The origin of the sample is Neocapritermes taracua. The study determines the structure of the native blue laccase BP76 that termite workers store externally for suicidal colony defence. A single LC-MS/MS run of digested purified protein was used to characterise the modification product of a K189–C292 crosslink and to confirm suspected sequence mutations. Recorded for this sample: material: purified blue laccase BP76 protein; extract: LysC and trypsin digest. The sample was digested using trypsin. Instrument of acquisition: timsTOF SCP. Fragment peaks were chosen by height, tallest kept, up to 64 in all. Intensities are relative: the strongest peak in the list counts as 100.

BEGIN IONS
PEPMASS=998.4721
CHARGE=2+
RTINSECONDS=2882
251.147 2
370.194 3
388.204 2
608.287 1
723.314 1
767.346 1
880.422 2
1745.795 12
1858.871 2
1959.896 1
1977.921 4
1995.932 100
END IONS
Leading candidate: HLHGYDFFVIAMDQFR
Est. probability: 90%
Formula: C94H130N24O23S
Monoisotopic mass: 1994.9461 Da
From protein: Laccase BP76 (A0A0S3AND7)
Residues: 546-561
Neutral mass: 1994.930 Da
Termini: one end was not made by the enzyme
Peak identities: [(251.147, "b2"), (370.194, "b3-H2O"), (388.204, "b3"), (608.287, "b5"), (723.314, "b6"), (767.346, "y6"), (880.422, "y7"), (1745.795, "y14"), (1858.871, "y15"), (1995.932, "prec")]